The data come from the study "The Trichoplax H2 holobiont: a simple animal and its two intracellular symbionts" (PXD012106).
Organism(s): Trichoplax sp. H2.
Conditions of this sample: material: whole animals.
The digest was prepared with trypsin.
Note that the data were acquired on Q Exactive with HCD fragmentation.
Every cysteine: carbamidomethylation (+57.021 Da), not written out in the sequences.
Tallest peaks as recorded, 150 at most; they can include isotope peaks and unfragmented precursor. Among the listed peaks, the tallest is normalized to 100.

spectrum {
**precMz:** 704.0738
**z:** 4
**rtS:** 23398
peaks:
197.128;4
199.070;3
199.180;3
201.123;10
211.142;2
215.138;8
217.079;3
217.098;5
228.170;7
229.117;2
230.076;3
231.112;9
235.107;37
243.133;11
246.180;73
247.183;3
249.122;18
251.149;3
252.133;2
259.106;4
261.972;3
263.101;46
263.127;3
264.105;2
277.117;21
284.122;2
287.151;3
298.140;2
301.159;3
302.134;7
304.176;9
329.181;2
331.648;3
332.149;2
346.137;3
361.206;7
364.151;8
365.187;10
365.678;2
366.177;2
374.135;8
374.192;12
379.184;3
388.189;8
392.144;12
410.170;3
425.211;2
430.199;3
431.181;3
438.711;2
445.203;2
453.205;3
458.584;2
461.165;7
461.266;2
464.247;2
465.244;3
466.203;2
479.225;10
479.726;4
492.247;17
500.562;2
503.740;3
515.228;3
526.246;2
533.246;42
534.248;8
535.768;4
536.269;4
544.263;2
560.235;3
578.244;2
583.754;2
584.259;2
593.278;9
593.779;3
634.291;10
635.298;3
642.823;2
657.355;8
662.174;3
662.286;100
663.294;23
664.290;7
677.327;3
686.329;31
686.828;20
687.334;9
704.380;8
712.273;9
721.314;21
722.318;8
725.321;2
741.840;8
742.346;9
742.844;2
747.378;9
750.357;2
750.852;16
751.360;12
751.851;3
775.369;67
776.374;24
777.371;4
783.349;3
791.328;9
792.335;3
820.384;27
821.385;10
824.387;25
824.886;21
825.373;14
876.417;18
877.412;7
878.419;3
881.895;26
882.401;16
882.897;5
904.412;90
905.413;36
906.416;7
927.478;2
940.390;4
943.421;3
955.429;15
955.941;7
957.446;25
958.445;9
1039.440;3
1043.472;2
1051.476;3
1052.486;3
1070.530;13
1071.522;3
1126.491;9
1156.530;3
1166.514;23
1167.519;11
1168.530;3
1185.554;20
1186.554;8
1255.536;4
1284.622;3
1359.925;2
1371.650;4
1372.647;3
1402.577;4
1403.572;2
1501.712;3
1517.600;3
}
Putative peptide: FRGGDELEFDFESVDLHVNDMDVK [99%]
Modifications: none
Calculated mass: 2812.2650 Da
Error: +0.4 ppm
Explained intensity: 85%
Cleavages seen: 18 of 23
Precursor neutral mass: 2812.266 Da
Order not fixed by the main ion series: F1-R2, G3-D5, N19-D20, V23-K24
Fragment annotation:
- 199.070: int ES-H2O
- 201.123: int DL-CO
- 215.138: int EL-CO
- 217.079: int ES
- 228.170: y2-H2O
- 229.117: int DL
- 230.076: int ND
- 235.107: int FD-CO
- 243.133: int EL
- 246.180: y2
- 247.183: y2 iso1
- 249.122: int EF-CO
- 251.149: int LH
- 259.106: int EF-H2O
- 263.101: int FD
- 264.105: int FD iso1
- 277.117: int EF
- 284.122: int SVD-H2O
- 287.151: b2-NH3
- 302.134: int SVD
- 304.176: b2
- 331.648: b6++
- 332.149: b6++ iso1
- 346.137: int FES-H2O
- 361.206: y3
- 364.151: int FES
- 366.177: int DLH
- 374.135: int EFD-H2O
- 379.184: b7-H2O++
- 388.189: b7++
- 392.144: int EFD
- 410.170: int FDF
- 465.244: int VDLH
- 466.203: int HVND
- 479.225: y8++
- 479.726: y8++ iso1
- 492.247: y4
- 515.228: b5-H2O
- 526.246: b9++
- 533.246: b5
- 534.248: b5 iso1
- 535.768: y9++
- 536.269: y9++ iso1
- 583.754: b10++
- 584.259: b10++ iso1
- 593.278: y10++
- 593.779: y10++ iso1
- 634.291: y11-NH3++
- 642.823: y11++
- 662.286: b6
- 663.294: b6 iso1
- 677.327: y12-H2O++
- 686.329: y12++
- 686.828: y12++ iso1
- 687.334: y12++ iso2
- 721.314: y6
- 722.318: y6 iso1
- 741.840: y13-H2O++
- 742.346: y13-NH3++
- 742.844: y13-NH3++ iso1
- 747.378: a7
- 750.852: y13++
- 751.360: y13++ iso1
- 775.369: b7
- 776.374: b7 iso1
- 777.371: b7 iso2
- 820.384: y7
- 821.385: y7 iso1
- 824.387: y14++
- 824.886: y14++ iso1
- 876.417: a8
- 877.412: a8 iso1
- 878.419: a8 iso2
- 881.895: y15++
- 882.401: y15++ iso1
- 882.897: y15++ iso2
- 904.412: b8
- 905.413: b8 iso1
- 906.416: b8 iso2
- 955.429: y16++
- 957.446: y8
- 958.445: y8 iso1
- 1051.476: b9
- 1052.486: b9 iso1
- 1070.530: y9
- 1166.514: b10
- 1167.519: b10 iso1
- 1168.530: b10 iso2
- 1185.554: y10
- 1186.554: y10 iso1
- 1255.536: y22++
- 1284.622: y11
- 1371.650: y12
- 1372.647: y12 iso1